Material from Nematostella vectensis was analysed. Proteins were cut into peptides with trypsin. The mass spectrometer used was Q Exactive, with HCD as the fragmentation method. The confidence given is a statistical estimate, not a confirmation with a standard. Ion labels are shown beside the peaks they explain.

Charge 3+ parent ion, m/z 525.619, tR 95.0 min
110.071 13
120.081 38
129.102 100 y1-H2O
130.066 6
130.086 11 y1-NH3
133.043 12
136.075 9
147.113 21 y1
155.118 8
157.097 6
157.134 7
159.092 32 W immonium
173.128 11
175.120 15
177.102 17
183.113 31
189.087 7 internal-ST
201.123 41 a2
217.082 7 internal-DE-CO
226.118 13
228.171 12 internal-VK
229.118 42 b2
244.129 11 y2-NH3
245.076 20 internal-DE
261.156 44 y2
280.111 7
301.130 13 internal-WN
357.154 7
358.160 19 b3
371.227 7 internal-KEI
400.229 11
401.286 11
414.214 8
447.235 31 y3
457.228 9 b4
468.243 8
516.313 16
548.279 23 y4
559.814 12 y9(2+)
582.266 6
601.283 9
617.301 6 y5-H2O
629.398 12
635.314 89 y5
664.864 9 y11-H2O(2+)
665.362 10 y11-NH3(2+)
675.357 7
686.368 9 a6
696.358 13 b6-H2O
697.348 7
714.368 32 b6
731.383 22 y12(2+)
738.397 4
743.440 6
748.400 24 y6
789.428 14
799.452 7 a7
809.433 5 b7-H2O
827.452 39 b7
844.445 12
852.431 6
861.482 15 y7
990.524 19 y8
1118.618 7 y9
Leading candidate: LDEVKEIISTWNK 0.99
Chemical formula: C71H115N17O23 | Matched intensity: 70% | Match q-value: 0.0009 | Measured neutral mass: 1573.835 Da | Order taken from the database: none